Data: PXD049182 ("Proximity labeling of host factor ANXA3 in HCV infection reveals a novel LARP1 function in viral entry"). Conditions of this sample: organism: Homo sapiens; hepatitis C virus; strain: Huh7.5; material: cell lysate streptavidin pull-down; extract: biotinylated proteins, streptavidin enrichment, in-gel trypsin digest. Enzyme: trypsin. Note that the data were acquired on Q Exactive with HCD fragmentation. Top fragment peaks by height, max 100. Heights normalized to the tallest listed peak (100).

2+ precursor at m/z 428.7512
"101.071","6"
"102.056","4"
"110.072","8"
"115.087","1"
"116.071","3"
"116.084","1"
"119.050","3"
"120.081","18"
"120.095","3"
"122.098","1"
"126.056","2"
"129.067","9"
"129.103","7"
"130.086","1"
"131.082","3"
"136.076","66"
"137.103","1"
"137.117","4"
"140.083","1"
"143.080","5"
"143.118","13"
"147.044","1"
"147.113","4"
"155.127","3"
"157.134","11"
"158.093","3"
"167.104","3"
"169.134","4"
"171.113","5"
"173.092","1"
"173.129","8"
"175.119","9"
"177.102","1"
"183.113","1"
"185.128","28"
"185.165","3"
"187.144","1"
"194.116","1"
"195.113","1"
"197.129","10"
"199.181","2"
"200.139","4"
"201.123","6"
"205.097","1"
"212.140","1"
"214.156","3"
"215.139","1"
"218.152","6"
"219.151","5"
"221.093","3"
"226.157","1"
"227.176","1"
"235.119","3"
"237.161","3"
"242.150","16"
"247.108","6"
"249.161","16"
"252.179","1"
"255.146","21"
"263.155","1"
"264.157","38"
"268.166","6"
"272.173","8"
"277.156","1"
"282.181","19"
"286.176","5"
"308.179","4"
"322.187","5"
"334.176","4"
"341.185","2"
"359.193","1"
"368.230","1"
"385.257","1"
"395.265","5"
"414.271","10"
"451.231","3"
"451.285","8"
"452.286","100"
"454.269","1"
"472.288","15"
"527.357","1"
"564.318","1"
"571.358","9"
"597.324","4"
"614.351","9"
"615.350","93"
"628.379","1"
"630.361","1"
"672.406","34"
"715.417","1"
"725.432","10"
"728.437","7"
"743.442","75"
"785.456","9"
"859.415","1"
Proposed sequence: AGLYGLPR[Label:13C(6)15N(4)] [high, 99%]
Mods: a heavy SILAC label on R8; Theoretical neutral mass: 855.4842 Da; Precursor mass error: +4.2 ppm; Observed mass: 855.488 Da
Identified fragments:
185.128 y1 +R[Label:13C(6)15N(4)]
282.181 y2 +P
395.265 y3 +L
452.286 y4 +G
615.350 y5 +Y
308.179 y5++
728.437 y6 +L
785.456 y7 +G
129.067 b2 +AG
242.150 b3 +L
101.071 a2
214.156 a3
143.118 int. GL-CO
171.113 int. GL
221.093 int. YG
249.161 int. LY-CO
268.166 int. GLP
277.156 int. LY
334.176 int. GLY
136.076 immonium Y